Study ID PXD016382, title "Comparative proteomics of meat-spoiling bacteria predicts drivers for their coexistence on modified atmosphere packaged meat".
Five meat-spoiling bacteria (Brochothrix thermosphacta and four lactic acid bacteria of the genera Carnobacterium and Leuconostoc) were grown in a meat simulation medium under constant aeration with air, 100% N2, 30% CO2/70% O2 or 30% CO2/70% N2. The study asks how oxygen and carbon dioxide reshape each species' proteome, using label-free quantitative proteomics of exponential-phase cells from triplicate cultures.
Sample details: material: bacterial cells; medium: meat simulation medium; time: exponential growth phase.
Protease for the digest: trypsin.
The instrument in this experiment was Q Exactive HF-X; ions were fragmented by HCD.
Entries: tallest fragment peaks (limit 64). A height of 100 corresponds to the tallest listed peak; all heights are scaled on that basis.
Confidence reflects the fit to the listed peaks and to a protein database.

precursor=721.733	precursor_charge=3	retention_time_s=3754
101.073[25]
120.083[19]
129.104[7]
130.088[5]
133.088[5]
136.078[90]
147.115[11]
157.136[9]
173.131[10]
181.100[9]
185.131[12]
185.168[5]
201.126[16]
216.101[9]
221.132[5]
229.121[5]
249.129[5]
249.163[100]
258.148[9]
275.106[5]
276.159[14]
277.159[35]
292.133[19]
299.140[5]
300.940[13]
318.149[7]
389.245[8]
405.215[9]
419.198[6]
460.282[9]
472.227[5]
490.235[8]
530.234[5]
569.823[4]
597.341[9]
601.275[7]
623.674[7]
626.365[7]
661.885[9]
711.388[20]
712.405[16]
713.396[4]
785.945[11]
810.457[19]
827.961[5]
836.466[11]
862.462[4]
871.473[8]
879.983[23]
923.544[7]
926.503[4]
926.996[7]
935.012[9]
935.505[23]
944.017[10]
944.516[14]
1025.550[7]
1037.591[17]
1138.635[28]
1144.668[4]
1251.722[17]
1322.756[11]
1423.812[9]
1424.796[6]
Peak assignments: y1 +K (147.115); y2 +E (276.159); y3 +I (389.245); y4 +A (460.282); y5 +H (597.341); y6 +N (711.388); y7 +V (810.457); y8 +L (923.544); y9 +N (1037.591); y10 +T (1138.635); y10^2 (569.823); y11 +L (1251.722); y11^2 (626.365); y12 +A (1322.756); y12^2 (661.885); y13 +T (1423.812); y13^2 (712.405); y14^2 +F (785.945); y15^2 +T (836.466); y16^2 +S (879.983); y17^2 +Q (944.017); b2 +IY (277.159); b3 +Q (405.215); b9 (1025.550); b17^2 (944.516); y1-H2O (129.104); y1-NH3 (130.088); y2-H2O (258.148); y15-NH3^2 (827.961); y16-NH3^2 (871.473); y17-H2O^2 (935.012); b17-H2O^2 (935.505); a2 (249.163); int AL-CO (157.136); int AL (185.131); int QS (216.101); int YQ (292.133); immonium Q (101.073); immonium F (120.083); immonium Y (136.078)
Interpretation: IYQSTFTALTNLVNHAIEK [99%]
Formula: C98H155N25O30
Calculated monoisotopic mass: 2162.1372 Da
Share of listed intensity explained: 81%
Organism: Carnobacterium divergens
Neutral mass: 2162.177 Da
Order not shown by the fragments: I1-Y2